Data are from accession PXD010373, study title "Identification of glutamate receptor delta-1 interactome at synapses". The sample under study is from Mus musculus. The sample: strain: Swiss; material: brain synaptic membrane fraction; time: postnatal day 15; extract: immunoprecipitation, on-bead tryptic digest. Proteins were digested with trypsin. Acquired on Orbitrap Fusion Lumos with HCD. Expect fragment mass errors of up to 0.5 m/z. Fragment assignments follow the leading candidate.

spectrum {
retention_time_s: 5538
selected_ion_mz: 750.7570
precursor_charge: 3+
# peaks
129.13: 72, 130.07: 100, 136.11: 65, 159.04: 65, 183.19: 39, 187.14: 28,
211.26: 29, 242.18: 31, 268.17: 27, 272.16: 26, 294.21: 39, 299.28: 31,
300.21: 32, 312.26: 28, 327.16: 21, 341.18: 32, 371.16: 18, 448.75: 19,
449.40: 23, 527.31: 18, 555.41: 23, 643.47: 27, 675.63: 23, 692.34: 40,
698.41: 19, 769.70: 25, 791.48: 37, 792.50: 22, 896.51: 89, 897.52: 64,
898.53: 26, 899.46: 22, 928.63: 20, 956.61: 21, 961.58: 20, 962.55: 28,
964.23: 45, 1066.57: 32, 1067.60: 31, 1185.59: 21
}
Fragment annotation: 129.13 y1-H2O, 136.11 imm Y, 159.04 imm W, 268.17 b3-H2O, 448.75 y7^2, 527.31 b10-H2O^2, 698.41 y5 or y12^2, 769.70 y14^2, 896.51 y7, 897.52 y7+i, 1066.57 y9
ID: ATLQWIAASELGIPTIYFKK (confidence 90%)
Formula: C108H168N24O28
Calculated monoisotopic mass: 2249.2460 Da
Precursor mass error: +1.4 ppm
Intensity explained: 36%
Cleavages seen: 3 of 19
Order taken from the database: A1-I6, A7-L11, G12-I13, P14-K20